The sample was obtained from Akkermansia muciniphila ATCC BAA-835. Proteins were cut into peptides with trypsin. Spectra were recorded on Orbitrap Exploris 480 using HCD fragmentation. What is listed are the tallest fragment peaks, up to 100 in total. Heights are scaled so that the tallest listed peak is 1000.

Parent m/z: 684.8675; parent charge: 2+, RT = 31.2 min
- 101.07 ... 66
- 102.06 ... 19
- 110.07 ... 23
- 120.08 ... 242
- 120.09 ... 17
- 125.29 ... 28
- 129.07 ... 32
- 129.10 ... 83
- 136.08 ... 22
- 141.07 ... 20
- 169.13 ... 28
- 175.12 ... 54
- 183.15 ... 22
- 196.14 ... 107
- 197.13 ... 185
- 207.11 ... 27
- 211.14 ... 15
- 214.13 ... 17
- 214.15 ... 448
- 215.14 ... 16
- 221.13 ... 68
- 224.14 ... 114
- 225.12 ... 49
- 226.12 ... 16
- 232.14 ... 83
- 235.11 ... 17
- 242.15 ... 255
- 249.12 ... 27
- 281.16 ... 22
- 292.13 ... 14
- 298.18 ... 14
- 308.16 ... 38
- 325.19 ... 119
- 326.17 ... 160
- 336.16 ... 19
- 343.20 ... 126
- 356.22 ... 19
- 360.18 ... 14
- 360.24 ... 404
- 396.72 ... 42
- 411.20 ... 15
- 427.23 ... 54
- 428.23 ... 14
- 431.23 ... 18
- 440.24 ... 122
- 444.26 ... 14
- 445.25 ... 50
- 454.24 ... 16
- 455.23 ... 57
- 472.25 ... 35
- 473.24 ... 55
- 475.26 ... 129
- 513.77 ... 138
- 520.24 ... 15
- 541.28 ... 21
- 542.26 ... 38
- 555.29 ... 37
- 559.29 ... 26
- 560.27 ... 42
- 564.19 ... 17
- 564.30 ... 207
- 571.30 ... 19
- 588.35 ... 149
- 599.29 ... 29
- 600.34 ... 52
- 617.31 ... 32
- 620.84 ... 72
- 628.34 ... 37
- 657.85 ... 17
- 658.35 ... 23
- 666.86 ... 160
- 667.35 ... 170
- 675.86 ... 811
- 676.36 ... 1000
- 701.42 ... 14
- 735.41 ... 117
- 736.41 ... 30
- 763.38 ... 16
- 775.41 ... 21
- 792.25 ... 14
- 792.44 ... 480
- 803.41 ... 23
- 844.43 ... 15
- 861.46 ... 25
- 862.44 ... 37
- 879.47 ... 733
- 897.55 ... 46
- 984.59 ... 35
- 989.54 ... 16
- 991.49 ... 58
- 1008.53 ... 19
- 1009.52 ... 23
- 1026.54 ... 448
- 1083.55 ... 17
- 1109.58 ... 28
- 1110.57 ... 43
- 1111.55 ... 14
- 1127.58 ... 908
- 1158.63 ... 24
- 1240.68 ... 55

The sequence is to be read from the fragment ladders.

Precursor: m/z 684.8675; charge: 2+; neutral mass: 1367.720 Da.

Beginning at water plus a proton (19.018), read the y ions from the C-terminus:
y1 175.12: +156.10 = R
y2 232.14: +57.02 = G
y3 360.24: +128.10 = K
y4 475.26: +115.02 = D
y5 588.35: +113.09 = L/I
y6 735.41: +147.06 = F
y7 792.44: +57.03 = G
y8 879.47: +87.03 = S
y9 1026.54: +147.07 = F
y10 1127.58: +101.04 = T
y11 1240.68: +113.10 = L/I
Taking the last y ion from MH+ leaves 128.05 = Q

Stepping through the b ions from the N-terminus, beginning from a proton (1.007):
b2 242.15: +241.14 = a gap that may be L/I + Q (this step gives no order)
b3 343.20: +101.05 = T

The peptide QLTFSGFLDKGR is the match, with a theoretical mass of 1367.720 Da. These steps cannot tell L from I.

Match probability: 99%
Identified fragments: {"175.12": "y1 +R", "232.14": "y2 +G", "360.24": "y3 +K", "475.26": "y4 +D", "588.35": "y5 +L", "735.41": "y6 +F", "792.44": "y7 +G", "396.72": "y7^2", "879.47": "y8 +S", "440.24": "y8^2", "1026.54": "y9 +F", "513.77": "y9^2", "1127.58": "y10 +T", "564.30": "y10^2", "1240.68": "y11 +L", "620.84": "y11^2", "242.15": "b2 +QL", "343.20": "b3 +T", "214.13": "y2-H2O", "775.41": "y7-NH3", "861.46": "y8-H2O", "862.44": "y8-NH3", "431.23": "y8-H2O^2", "1008.53": "y9-H2O", "1109.58": "y10-H2O", "1110.57": "y10-NH3", "555.29": "y10-H2O^2", "224.14": "b2-H2O", "225.12": "b2-NH3", "325.19": "b3-H2O", "326.17": "b3-NH3", "472.25": "b4-H2O", "473.24": "b4-NH3", "559.29": "b5-H2O", "560.27": "b5-NH3", "763.38": "b7-H2O", "991.49": "b9-H2O", "101.07": "a1", "214.15": "a2", "675.86": "precursor-H2O^2", "676.36": "precursor-NH3^2", "207.11": "internal FS-CO", "221.13": "internal TF-CO", "235.11": "internal FS", "249.12": "internal TF", "292.13": "internal FSG", "336.16": "internal TFS", "120.08": "F immonium"}